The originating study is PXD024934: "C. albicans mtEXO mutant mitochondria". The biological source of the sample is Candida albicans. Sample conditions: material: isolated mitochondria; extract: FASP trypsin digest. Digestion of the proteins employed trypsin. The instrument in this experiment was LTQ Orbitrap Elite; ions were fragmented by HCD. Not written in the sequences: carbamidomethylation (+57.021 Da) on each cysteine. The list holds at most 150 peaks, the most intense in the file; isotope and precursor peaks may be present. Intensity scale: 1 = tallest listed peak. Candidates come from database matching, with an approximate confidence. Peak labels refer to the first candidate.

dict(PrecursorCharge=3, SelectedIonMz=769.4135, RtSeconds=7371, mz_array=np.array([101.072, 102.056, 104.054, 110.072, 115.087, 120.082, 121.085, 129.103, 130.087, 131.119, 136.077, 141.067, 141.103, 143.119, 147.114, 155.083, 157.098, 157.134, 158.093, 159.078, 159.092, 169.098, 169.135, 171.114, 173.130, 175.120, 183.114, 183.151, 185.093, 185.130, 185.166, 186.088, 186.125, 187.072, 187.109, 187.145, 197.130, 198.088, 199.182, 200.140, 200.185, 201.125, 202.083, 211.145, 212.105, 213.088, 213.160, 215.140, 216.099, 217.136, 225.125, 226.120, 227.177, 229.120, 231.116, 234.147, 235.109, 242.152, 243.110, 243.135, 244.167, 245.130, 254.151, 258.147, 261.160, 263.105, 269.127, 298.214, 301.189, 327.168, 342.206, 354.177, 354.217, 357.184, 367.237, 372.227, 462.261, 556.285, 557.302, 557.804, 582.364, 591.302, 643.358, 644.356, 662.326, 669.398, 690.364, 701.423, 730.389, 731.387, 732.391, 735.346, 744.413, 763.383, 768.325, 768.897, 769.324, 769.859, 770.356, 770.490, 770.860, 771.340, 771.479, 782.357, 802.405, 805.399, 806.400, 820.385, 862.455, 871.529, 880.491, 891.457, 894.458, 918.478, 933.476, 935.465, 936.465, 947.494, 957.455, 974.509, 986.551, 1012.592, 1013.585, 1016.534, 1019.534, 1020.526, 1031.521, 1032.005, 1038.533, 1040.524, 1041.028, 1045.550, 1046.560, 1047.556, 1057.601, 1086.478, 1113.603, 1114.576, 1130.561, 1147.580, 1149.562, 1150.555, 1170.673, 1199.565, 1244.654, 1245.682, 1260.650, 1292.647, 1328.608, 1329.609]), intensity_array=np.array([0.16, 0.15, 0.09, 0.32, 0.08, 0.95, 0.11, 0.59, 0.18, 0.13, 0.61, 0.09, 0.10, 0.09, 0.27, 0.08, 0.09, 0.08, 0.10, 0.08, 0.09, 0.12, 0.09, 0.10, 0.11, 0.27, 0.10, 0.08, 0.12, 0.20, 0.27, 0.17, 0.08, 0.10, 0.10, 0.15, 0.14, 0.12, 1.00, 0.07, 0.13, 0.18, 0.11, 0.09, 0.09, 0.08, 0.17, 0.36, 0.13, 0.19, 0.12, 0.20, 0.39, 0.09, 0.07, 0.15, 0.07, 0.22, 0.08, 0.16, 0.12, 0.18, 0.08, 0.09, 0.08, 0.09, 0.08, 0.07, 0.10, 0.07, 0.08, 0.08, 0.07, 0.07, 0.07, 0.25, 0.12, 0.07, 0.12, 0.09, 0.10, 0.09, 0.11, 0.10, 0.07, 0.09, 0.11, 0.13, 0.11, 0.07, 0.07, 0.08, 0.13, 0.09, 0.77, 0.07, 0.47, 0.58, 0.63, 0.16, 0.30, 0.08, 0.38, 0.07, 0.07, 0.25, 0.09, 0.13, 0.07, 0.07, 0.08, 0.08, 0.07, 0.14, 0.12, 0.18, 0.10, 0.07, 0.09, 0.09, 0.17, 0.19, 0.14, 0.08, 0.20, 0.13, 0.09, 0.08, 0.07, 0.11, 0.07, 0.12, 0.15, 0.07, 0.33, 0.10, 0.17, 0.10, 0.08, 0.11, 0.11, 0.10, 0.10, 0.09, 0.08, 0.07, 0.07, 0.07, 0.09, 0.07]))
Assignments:
147.114	y1 +K
234.147	y2 +S
462.261	y4 +EV
591.302	y5 +E
690.364	y6 +V
805.399	y7 +D
918.478	y8 +L
1019.534	y9 +T
1147.580	y10 +Q
1040.524	y19++
227.177	b2 +LI
557.302	b6
947.494	b9 +KDF
1046.560	b10 +V
129.103	y1-H2O
130.087	y1-NH3
1130.561	y10-NH3
802.405	y14-H2O++
1031.521	y19-H2O++
1032.005	y19-NH3++
367.237	b4-H2O
199.182	a2
101.072	imm(Q)
102.056	imm(E)
120.082	imm(F)
121.085	imm(F) 13C
200.185	a2 13C
806.400	y7 13C
1041.028	y19++ 13C
1047.556	b10 13C
Interpretation: LISADGKDFVLQTLDVEEVSK
Est. probability: 0.99
Calculated monoisotopic mass: 2305.2053 Da; Precursor error: +5.8 ppm; Explained intensity: 27%; Source protein: Mitochondrial 54S ribosomal protein MRPL50 (CAALFM_C207030CA, A0A1D8PHU0); Residues: 251-271; Precursor neutral mass: 2305.219 Da; Order not fixed by the main ion series: S3-G6, K7-F9, E18-V19